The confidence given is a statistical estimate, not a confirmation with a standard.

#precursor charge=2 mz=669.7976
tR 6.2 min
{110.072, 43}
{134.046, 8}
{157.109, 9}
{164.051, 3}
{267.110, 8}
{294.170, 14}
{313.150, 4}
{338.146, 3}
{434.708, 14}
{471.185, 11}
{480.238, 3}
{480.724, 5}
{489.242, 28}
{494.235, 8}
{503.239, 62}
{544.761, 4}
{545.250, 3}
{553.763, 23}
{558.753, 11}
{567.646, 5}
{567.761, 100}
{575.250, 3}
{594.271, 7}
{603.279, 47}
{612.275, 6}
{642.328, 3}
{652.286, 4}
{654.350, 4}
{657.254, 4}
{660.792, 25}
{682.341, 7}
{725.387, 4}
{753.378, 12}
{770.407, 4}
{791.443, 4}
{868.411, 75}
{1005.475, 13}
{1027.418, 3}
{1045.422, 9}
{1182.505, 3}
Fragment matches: 134.046 [y1]; 471.185 [y4]; 657.254 [y6]; 1045.422 [y10]; 1182.505 [y11]; 294.170 [b2]; 682.341 [b6]; 753.378 [b7]; 868.411 [b8]; 434.708 [b8++]; 1005.475 [b9]; 503.239 [b9++]; 567.761 [b10++]; 603.279 [b11++]; 1027.418 [y10-H2O]; 494.235 [b9-H2O++]; 558.753 [b10-H2O++]; 594.271 [b11-H2O++]; 654.350 [a6]; 725.387 [a7]; 660.792 [prec-H2O++]; 267.110 [HE internal]; 338.146 [HEA internal]; 575.250 [PSGFAD internal]; 110.072 [imm. H]
Best match: RHPSGFADHEAD
P(correct): 99%
PTMs: none
Calculated mass: 1337.5749 Da
Explained intensity: 82%
Protein: UDP-glucose 4-epimerase (DEACI_2065, A0A8S0W821)
Residues: 321-332

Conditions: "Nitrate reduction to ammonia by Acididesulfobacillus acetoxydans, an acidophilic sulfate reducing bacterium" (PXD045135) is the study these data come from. The sample analysed here came from Acididesulfobacillus acetoxydans. Recorded for this sample: strain: DSM 29876; material: cells; medium: anoxic basal medium with glycerol and yeast extract; time: mid-exponential phase; treatment: nitrate as electron acceptor (20 mM nitrate). Protease: trypsin. Instrument and fragmentation method: Orbitrap Exploris 480, HCD.